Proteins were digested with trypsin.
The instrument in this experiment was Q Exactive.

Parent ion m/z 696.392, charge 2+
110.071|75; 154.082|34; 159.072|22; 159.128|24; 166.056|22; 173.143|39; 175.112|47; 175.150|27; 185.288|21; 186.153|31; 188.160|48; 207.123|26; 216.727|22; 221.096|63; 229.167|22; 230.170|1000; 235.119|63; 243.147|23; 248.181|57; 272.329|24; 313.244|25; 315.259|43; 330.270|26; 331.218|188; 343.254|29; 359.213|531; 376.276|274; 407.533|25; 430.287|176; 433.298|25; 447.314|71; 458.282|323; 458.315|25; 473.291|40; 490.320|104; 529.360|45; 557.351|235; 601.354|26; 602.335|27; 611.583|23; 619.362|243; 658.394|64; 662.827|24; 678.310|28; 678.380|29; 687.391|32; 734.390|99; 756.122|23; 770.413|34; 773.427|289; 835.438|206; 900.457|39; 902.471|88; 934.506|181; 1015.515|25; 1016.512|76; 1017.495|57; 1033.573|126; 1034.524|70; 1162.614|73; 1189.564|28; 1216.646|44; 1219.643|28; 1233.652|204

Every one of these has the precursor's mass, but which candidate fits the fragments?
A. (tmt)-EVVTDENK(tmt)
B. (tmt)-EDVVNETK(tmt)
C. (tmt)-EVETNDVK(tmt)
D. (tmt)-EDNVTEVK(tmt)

The answer is A.

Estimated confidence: confident
Assigned peaks: 230.170: whole tag | 331.218: a1 | 359.213: b1 | 376.276: y1 | 430.287: a2 | 458.282: b2 | 473.291: y2-NH3 | 490.320: y2 | 529.360: a3 | 557.351: b3 | 601.354: y3-H2O | 602.335: y3-NH3 | 619.362: y3 | 658.394: b4 | 687.391: prec-H2O^2 | 734.390: y4 | 773.427: b5 | 835.438: y5 | 902.471: b6 | 934.506: y6 | 1016.512: b7 | 1033.573: y7